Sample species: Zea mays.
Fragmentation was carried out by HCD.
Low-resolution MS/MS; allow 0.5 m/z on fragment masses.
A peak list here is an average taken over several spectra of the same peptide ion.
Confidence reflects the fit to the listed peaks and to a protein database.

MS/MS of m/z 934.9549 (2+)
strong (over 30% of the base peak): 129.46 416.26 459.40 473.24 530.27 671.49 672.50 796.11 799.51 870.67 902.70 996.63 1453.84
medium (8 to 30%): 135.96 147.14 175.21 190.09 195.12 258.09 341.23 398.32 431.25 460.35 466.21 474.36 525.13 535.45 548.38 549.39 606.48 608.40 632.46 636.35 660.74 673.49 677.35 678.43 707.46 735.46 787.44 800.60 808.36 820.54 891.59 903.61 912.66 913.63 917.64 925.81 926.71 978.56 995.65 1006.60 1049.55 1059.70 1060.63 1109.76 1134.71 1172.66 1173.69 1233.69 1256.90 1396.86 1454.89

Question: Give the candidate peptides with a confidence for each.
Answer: {"DYHGYVQDAITASTSIK": 0.99}

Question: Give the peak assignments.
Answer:
  147.14 y1
  398.32 b3-18
  416.26 b3
  431.25 y4-17
  473.24 b4
  474.36 b4+i
  535.45 y5
  606.48 y6
  608.40 a5 or y12-18(2+)
  632.46 b11(2+)
  636.35 b5
  707.46 y7
  735.46 b6
  796.11 y15(2+)
  820.54 y8
  891.59 y9
  978.56 b8
  1006.60 y10
  1049.55 b9
  1134.71 y11
  1233.69 y12
  1396.86 y13
  1453.84 y14
  1454.89 y14+i

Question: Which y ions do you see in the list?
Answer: y1, y5, y6, y7, y8, y9, y10, y11, y12, y13, y14 and y15.

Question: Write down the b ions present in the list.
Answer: b3, b4, b5, b6, b8, b9 and b11.